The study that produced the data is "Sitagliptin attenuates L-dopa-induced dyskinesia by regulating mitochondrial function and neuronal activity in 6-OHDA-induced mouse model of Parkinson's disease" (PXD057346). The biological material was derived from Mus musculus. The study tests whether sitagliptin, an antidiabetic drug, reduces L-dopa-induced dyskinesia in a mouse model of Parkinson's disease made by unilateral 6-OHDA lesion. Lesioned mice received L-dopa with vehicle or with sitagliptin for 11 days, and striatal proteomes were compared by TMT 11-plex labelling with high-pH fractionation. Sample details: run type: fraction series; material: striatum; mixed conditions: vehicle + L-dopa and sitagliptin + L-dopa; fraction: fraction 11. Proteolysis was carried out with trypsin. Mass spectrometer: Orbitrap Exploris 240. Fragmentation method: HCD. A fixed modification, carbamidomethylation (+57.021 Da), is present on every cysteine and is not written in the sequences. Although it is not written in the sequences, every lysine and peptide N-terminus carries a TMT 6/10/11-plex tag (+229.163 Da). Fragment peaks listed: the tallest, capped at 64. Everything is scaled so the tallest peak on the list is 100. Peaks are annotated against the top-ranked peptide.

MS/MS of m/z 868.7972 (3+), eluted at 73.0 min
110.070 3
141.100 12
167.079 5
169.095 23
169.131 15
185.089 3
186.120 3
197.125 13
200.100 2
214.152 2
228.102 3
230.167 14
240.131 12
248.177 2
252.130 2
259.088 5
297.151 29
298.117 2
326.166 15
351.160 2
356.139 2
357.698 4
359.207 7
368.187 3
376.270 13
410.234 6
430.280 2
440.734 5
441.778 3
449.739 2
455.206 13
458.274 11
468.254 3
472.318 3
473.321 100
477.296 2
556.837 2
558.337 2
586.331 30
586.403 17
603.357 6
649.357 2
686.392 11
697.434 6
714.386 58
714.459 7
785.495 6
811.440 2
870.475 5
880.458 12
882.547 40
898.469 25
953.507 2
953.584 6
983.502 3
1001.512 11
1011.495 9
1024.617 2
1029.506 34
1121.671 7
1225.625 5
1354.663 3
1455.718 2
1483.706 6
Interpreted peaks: y1 +K 376.270 | y2 +P 473.321 | y3 +L 586.403 | y4 +Q 714.459 | y5 +A 785.495 | y6 +P 882.547 | y6 2+ 441.778 | y7 +A 953.584 | y7 2+ 477.296 | y8 +A 1024.617 | y9 +P 1121.671 | b1 +E 359.207 | b2 +V 458.274 | b3 +Q 586.331 | b4 +Q 714.386 | b5 +P 811.440 | b6 +S 898.469 | b7 +M 1029.506 | b9 +PV 1225.625 | b10 +E 1354.663 | b11 +E 1483.706 | y4-NH3 697.434 | y17-NH3 2+ 1001.512 | b6-H2O 880.458 | b7-H2O 1011.495 | a2 430.280 | a3 558.337 | a4 686.392 | a6 870.475 | a11 1455.718 | int PA-CO 141.100 | int PS-H2O 167.079 | int PA 169.095 | int PV-CO 169.131 | int PS 185.089 | int PV 197.125 | int AQ 200.100 | int PAA 240.131 | int EE 259.088 | int PAQ 297.151 | int PVE 326.166 | int EEP 356.139 | int APAQ 368.187 | int PAQL 410.234 | int PVEE 455.206 | intact tag 230.167
Candidate: EVQQPSMPVEEPAAPAQLPK
Est. probability: 99%
PTMs: only the fixed ones
Elemental formula: C110[13C]8H192N26[15N]2O35S
Calculated mass: 2603.4035 Da
Precursor mass error: -12.9 ppm
Cleavages seen: 18 of 19
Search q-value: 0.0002
Source protein: Hematopoietic lineage cell-specific protein (Hcls1, P49710)
Residues: 277-296
Taxon: Mus musculus
Observed mass: 2603.370 Da